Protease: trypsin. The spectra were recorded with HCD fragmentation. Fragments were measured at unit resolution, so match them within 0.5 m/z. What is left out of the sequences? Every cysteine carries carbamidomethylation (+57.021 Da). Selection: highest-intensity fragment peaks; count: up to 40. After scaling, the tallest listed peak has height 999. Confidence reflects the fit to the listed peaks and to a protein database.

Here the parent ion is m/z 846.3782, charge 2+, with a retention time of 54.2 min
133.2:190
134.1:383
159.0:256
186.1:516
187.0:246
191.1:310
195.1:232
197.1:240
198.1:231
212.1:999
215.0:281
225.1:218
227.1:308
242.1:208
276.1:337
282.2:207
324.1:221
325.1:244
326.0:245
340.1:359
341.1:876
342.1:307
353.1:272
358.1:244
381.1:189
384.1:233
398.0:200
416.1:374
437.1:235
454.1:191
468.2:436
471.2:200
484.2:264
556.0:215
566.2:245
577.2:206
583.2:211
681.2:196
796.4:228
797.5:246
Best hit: NPELQVDFGTGTGQGGD 0.90
Error: -1.0 ppm
Measured neutral mass: 1690.742 Da
Termini: one end was not made by the enzyme
Annotated peaks: 134.1 [y1], 191.1 [y2], 195.1 [b2-NH3], 212.1 [b2], 324.1 [b3-NH3], 341.1 [b3], 358.1 [y4-H2O], 437.1 [b4-NH3], 454.1 [b4], 681.2 [b6], 796.4 [b7]